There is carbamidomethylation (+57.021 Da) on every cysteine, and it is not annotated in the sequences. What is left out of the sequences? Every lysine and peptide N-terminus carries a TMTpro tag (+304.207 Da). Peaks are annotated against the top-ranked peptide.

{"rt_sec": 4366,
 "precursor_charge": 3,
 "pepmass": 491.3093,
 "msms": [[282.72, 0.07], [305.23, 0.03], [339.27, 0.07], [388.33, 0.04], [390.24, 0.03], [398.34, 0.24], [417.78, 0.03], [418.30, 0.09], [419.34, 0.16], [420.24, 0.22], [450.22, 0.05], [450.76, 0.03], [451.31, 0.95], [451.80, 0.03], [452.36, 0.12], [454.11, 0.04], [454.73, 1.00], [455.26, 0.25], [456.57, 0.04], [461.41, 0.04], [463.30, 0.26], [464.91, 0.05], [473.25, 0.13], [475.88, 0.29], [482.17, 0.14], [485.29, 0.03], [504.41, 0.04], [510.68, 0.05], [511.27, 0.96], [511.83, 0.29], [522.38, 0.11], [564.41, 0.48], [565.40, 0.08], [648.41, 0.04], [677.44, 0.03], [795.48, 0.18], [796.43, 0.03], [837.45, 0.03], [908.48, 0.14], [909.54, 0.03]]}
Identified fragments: 451.31 y1; 564.41 y2; 282.72 y2^2; 677.44 y3; 339.27 y3^2; 504.41 b3; 648.41 b5; 795.48 b6; 398.34 b6^2; 908.48 b7; 454.73 b7^2; 511.27 b8^2; 475.88 y6-18^2; 565.40 y2 iso1; 796.43 b6 iso1; 909.54 b7 iso1
Sequence: AGASGFLLK [0.65] / AGASGFLIK [0.30]

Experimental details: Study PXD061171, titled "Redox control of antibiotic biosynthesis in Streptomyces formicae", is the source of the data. Source organism: Streptomyces formicae. The sample: material: whole-cell biomass; medium: SFM agar; time: 5 days growth. Protein cleavage by trypsin. The spectra come from Orbitrap Eclipse, and fragmentation was by CID. Expect fragment mass errors of up to 0.5 m/z.